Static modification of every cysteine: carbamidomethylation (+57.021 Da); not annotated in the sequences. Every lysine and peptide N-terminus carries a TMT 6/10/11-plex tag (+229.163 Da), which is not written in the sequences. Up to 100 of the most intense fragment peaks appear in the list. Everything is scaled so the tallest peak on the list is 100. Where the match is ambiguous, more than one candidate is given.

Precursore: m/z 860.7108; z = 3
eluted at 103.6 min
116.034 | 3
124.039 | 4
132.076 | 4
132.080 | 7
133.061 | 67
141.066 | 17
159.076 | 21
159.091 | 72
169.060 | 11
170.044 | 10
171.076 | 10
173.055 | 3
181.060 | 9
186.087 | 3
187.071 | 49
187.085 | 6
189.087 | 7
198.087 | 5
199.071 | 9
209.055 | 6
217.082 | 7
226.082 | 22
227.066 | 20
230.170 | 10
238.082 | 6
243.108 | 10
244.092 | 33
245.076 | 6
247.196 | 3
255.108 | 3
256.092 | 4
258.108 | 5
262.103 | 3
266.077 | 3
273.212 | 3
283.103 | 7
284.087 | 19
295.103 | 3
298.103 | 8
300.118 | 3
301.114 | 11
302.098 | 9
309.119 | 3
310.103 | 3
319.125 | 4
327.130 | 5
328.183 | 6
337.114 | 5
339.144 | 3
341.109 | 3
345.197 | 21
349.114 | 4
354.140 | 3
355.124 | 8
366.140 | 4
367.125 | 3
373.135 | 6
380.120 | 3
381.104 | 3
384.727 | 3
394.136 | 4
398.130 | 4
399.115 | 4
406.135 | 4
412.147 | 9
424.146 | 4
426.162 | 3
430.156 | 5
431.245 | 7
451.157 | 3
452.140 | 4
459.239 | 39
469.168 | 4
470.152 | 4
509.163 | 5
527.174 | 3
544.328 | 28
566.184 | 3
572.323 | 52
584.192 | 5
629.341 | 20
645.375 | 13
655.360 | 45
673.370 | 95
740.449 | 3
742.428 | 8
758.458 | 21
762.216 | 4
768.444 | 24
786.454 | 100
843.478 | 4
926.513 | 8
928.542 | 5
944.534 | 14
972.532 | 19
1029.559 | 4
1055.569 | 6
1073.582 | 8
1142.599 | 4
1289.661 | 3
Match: DNLTLWTSENQGDEGDAGEGEN
Probability correct: 99%
Calculated monoisotopic mass: 2579.1099 Da; Matched intensity: 71%; Bonds covered: 11 of 21; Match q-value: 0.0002; Precursor neutral mass: 2579.111 Da; Order not shown by the fragments: S8-E9, N10-E19
Labelled peaks:
b_5 786.454
b_4 673.370
imm. W 159.091
y_1 133.061
b_3 572.323
int EG 187.071
b_4-H2O 655.360
b_2 459.239
y_2-H2O 244.092
a_3 544.328
b_5-H2O 768.444
a_5 758.458
b_1 345.197
int EG-CO 159.076
b_6 972.532
a_6 944.534
a_4 645.375
y_3-H2O 301.114
int EG-H2O 169.060
cleaved tag 230.170
int TS-H2O 171.076
int NQ 243.108
y_3-NH3 302.098
int SE-H2O 199.071
b_7 1073.582
int SE 217.082
a_2 431.245
int TS 189.087
b_7-H2O 1055.569
y_2-NH3 245.076
int EGDA 373.135
y_4-H2O 430.156
int AGE 258.108
y_3 319.125
b_8-H2O 1142.599
int QG 186.087
int GD 173.055
b_9 1289.661
y_2 262.103
y_1-NH3 116.034

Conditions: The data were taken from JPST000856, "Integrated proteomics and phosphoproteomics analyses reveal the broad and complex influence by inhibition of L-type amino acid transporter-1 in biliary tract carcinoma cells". Organism of origin: Homo sapiens. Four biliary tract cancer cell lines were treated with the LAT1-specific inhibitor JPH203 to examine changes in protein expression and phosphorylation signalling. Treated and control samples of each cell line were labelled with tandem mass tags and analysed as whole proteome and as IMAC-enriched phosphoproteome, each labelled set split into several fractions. Conditions of this sample: strain: KKU-100; material: biliary tract cancer cells; extract: whole proteome. Digestion: trypsin. Measured on Q Exactive.